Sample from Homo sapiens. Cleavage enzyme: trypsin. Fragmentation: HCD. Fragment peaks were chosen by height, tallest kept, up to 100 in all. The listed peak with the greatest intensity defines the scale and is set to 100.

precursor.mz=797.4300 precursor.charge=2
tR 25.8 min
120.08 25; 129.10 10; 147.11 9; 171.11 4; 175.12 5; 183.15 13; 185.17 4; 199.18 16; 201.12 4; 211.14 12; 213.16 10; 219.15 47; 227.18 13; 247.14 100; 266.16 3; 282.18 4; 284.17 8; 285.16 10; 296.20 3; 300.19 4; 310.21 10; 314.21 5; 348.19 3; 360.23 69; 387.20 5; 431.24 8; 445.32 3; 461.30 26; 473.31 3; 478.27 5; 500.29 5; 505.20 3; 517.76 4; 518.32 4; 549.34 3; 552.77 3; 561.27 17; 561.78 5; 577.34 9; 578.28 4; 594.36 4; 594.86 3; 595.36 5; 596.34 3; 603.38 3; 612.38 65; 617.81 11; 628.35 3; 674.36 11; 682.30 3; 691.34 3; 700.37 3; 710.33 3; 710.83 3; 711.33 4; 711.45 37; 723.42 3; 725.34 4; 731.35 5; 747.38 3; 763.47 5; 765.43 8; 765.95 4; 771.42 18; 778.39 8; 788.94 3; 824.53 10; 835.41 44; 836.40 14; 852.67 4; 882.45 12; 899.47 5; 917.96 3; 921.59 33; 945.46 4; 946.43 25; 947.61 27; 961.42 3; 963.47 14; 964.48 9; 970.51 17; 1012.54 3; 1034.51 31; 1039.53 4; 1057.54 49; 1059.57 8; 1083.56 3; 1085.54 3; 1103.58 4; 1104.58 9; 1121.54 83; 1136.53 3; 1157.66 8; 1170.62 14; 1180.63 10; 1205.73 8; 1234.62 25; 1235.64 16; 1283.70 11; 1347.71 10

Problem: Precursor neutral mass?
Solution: 1592.845 Da, which is the difference m/z − 1.00728 multiplied by 2.

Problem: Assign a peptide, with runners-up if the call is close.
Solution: FVLLSAQGSLM[Oxidation]FHK, confident

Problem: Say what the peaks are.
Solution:
  247.14 b2
  1121.54 y10
  360.23 b3
  1057.54 y10-CH4SO
  219.15 a2
  835.41 y7
  1034.51 y9
  1234.62 y11
  120.08 imm. F
  771.42 y7-CH4SO
  970.51 y9-CH4SO
  561.27 y10++
  199.18 int LL-CO
  963.47 y8
  1170.62 y11-CH4SO
  227.18 int LL
  1283.70 y12-CH4SO
  674.36 y12++
  617.81 y11++
  1347.71 y12
  213.16 int VL
  129.10 y1-H2O
  147.11 y1
  778.39 y6
  284.17 y2
  765.43 prec-CH4SO++
  431.24 y3
  314.21 int LLS
  899.47 y8-CH4SO
  578.28 y4
  517.76 y9++
  201.12 int LS
  185.17 int VL-CO
  945.46 y8-H2O
  266.16 y2-H2O
  445.32 a4
  296.20 int LLS-H2O
  473.31 b4

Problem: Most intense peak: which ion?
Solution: At m/z 247.14 the ion is b2, which denotes the first 2 residues (FV), charge 1+.

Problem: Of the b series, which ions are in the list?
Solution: b2, b3 and b4.